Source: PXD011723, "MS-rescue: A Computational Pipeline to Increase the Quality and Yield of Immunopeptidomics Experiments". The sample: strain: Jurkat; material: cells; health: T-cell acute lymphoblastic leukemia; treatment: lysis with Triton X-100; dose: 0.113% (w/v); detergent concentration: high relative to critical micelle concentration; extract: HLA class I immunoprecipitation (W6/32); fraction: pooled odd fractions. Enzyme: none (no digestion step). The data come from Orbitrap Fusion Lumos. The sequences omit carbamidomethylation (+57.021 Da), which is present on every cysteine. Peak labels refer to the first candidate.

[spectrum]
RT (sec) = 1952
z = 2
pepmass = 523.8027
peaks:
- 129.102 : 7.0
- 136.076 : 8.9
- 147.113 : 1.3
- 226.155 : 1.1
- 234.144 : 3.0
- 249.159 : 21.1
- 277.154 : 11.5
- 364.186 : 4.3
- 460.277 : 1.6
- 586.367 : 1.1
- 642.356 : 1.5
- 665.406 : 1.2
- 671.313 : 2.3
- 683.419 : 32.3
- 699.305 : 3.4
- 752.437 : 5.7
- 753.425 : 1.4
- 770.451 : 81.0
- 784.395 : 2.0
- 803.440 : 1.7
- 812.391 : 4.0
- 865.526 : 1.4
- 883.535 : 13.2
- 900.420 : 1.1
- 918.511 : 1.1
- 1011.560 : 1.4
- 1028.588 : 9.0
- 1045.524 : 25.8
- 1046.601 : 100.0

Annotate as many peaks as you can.
147.113 (y1+), 586.367 (y5+), 683.419 (y6+), 770.451 (y7+), 883.535 (y8+), 277.154 (b2+), 364.186 (b3+), 803.440 (b7+), 129.102 (y1-H2O+), 226.155 (y2-H2O+), 665.406 (y6-H2O+), 752.437 (y7-H2O+), 753.425 (y7-NH3+), 865.526 (y8-H2O+), 249.159 (a2+), 1046.601 (prec+), 136.076 (immonium Y)

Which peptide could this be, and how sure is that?
YLSPVRSPK, 99%

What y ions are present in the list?
y1, y5, y6, y7 and y8.